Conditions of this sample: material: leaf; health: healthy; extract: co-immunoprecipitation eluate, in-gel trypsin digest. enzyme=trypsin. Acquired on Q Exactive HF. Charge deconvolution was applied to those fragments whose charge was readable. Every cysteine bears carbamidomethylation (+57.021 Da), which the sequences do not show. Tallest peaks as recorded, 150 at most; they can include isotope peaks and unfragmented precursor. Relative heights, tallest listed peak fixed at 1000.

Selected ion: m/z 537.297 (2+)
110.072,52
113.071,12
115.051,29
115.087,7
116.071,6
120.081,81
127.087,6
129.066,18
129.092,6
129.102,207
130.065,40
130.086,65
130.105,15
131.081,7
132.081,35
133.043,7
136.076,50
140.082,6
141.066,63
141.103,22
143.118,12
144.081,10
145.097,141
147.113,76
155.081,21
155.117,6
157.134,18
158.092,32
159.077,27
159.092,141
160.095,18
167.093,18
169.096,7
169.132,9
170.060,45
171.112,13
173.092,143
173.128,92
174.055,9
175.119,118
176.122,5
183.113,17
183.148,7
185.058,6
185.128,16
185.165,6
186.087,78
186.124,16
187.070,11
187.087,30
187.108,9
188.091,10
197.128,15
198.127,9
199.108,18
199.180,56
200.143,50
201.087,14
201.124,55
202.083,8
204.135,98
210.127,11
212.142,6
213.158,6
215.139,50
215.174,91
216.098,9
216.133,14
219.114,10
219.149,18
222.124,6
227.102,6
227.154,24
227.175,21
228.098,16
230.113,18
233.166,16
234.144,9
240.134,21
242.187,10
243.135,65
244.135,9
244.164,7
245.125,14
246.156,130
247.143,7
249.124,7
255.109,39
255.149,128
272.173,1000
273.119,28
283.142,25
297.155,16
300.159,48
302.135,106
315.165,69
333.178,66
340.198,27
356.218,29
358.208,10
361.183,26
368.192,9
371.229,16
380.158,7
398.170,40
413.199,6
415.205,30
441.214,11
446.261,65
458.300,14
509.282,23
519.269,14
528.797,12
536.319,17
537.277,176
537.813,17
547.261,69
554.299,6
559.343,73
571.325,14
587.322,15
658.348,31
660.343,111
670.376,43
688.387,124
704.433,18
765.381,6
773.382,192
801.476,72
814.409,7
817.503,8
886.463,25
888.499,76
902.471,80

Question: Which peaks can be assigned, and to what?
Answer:
ion	m/z
y1 +K	147.113
y2 +G	204.135
y3 +E	333.178
y4 +L	446.261
y5 +L	559.343
y6 +E	688.387
y7 +L	801.476
y8 +S	888.499
b2 +GG	115.051
b3 +A	186.087
b4 +S	273.119
y1-H2O	129.102
y1-NH3	130.086
y2-H2O	186.124
y2-NH3	187.108
y3-H2O	315.165
y6-H2O	670.376
b4-H2O	255.109
b5-H2O	368.192
a3	158.092
a4	245.125
y1-H2O isotope	130.105

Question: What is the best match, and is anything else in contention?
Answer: GGASLELLEGK (0.99)

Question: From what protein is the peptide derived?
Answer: Phosphoglycerate kinase (LOC100831948, I1HI25), residues 453 to 463 (other genes whose proteins hold it: 1).

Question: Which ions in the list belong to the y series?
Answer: y1, y2, y3, y4, y5, y6, y7 and y8.